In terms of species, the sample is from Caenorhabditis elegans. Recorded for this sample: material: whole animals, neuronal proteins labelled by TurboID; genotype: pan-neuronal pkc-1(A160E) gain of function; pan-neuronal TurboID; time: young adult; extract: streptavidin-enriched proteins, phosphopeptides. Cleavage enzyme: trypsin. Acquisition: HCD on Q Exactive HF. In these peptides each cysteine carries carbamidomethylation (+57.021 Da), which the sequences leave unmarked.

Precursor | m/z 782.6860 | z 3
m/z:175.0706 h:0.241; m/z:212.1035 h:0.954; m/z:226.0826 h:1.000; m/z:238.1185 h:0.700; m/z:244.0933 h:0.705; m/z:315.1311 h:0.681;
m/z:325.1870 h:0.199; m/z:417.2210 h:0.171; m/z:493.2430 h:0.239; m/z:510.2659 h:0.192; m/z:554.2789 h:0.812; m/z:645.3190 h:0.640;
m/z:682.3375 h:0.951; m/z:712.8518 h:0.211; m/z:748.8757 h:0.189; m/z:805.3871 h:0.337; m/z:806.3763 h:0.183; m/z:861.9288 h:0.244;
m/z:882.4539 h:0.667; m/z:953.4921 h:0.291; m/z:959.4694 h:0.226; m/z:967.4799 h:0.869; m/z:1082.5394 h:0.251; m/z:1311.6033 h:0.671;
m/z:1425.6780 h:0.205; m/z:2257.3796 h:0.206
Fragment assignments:
| m/z | ion |
|---|---|
| 417.2210 | y3 +NQR |
| 554.2789 | y4 +H |
| 682.3375 | y5 +Q |
| 882.4539 | y7 +TV |
| 953.4921 | y8 +A |
| 1082.5394 | y9 +E |
| 1311.6033 | y11 +ND |
| 712.8518 | y12(2+) +I |
| 805.3871 | y14(2+) +NA |
| 861.9288 | y15(2+) +I |
| 967.4799 | y17(2+) +PN |
| 175.0706 | b2 +SS |
| 244.0933 | b3-H3PO4 |
| 315.1311 | b4-H3PO4 |
| 212.1035 | PN internal |
| 325.1870 | PNI internal |
| 510.2659 | PNINA internal |
Best candidate: SSS(+79.97)APNINAINDEATVQHNQR (80%); alternatively SS(+79.97)SAPNINAINDEATVQHNQR (10%); alternatively S(+79.97)SSAPNINAINDEATVQHNQR (5%)
These differ only in where the modification sits.